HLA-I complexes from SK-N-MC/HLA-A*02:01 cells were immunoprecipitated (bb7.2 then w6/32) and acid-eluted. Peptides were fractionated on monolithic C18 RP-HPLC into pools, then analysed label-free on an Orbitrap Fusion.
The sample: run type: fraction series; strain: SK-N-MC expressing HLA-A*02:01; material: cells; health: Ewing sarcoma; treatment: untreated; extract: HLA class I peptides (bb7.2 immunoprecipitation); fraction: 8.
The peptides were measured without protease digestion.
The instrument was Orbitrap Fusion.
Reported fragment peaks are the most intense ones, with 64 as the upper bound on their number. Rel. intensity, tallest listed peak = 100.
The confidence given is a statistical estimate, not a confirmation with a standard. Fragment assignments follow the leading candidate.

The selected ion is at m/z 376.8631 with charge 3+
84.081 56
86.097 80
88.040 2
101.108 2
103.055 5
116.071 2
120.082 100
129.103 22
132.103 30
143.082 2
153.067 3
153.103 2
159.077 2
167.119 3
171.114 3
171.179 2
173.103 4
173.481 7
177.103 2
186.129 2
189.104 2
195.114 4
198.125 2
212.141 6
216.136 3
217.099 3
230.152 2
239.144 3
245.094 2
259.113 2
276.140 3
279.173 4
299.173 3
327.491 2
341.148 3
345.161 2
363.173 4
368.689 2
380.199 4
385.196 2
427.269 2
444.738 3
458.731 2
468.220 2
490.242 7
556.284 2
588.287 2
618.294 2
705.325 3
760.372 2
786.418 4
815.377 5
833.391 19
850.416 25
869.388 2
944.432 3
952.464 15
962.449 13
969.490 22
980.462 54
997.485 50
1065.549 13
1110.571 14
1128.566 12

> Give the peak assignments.
- K-17 immonium, 84.081
- L/I immonium, 86.097
- a1, 101.108
- F immonium, 120.082
- y1, 132.103
- int. TG, 159.077
- int. SK-18, 198.125
- b2-64, 212.141
- int. SK, 216.136
- b2-17, 259.113
- b2, 276.140
- y2, 279.173
- b3-64, 299.173
- b3-18, 345.161
- b3, 363.173
- b7^2+, 368.689
- b4-64, 427.269
- b9-18^2+, 490.242
- b8-64, 786.418
- b8-17, 833.391
- b8, 850.416
- a9, 969.490
- b9-17, 980.462
- b9, 997.485

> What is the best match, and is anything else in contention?
- KM(+15.99)SKSTGNFL: secure

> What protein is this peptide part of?
Leucine--tRNA ligase, cytoplasmic (LARS1, Q9P2J5), residues 716 to 725.

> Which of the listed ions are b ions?
b2, b3, b7, b8 and b9.

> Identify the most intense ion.
m/z 120.082: F immonium, the immonium ion of phenylalanine.

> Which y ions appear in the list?
y1 and y2.